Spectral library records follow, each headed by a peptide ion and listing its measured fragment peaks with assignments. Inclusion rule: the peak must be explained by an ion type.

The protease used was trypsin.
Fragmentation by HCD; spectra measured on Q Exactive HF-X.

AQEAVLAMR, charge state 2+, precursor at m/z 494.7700
789.4376 | 100 [y7]
200.1056 | 57 [b2]
175.1213 | 55 [y1]
660.3931 | 45 [y6]
183.0786 | 39 [b2-17]
490.2871 | 36 [y4]
589.3555 | 26 [y5]
102.0564 | 21 [imm E]
How sure: 0.99

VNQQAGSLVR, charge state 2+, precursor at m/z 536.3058
602.3700 | 100 [y6]
531.3316 | 75 [y5]
730.4302 | 75 [y7]
858.4891 | 46 [y8]
420.7438 | 42 [y8-18(2+)]
175.1214 | 38 [y1]
214.1214 | 35 [b2]
101.0726 | 29 [imm Q]
243.1118 | 21 [int NQ]
342.1819 | 20 [b3]
841.4622 | 18 [y8-17]
197.0942 | 17 [b2-17]
257.1282 | 14 [int QQ]
474.3124 | 13 [y4]
325.1539 | 12 [b3-17]
274.1914 | 11 [y2]
713.4031 | 10 [y7-17]
129.0677 | 10 [int AG]
387.2763 | 10 [y3]
186.1259 | 9 [a2]
972.5373 | 9 [y9]
How sure: 0.99

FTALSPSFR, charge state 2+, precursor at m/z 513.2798
777.4351 | 100 [y7]
120.0825 | 86 [imm F]
593.3114 | 75 [y5]
221.1313 | 57 [a2]
231.1157 | 56 [b2-18]
706.3973 | 47 [y6]
506.2786 | 47 [y4]
302.1541 | 40 [b3-18]
175.1212 | 23 [y1]
249.1263 | 21 [b2]
878.4841 | 19 [y8]
157.1355 | 17 [int AL-28]
201.1258 | 12 [int LS]
185.1309 | 11 [int AL]
489.2530 | 9 [y4-17]
320.1642 | 9 [b3]
173.0944 | 7 [int TA]
145.0988 | 6 [int TA-28]
How sure: 0.99

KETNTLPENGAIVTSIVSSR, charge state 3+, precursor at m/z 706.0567
749.4240 | 100 [y7]
848.4937 | 92 [y8]
648.3763 | 51 [y6]
687.3751 | 42 [b6]
542.7739 | 41 [b10(2+)]
1155.5787 | 40 [b11]
448.2568 | 38 [y4]
961.5779 | 33 [y9]
561.3439 | 24 [y5]
349.1879 | 17 [y3]
185.1671 | 14 [int IV-28]
173.1304 | 13 [int VT-28]
1268.6644 | 13 [b12]
258.1476 | 13 [b2]
578.2907 | 12 [b11(2+)]
398.1721 | 12 [int PENG]
201.1258 | 12 [int VT]
569.2855 | 11 [b11-18(2+)]
715.3929 | 10 [y14(2+)]
341.1497 | 10 [int PEN]
175.1211 | 10 [y1]
240.1376 | 10 [b2-18]
669.3639 | 9 [b6-18]
469.2074 | 9 [int PENGA]
1138.5532 | 9 [b11-17]
213.1624 | 9 [int IV]
582.2917 | 8 [int PENGAI]
How sure: 0.99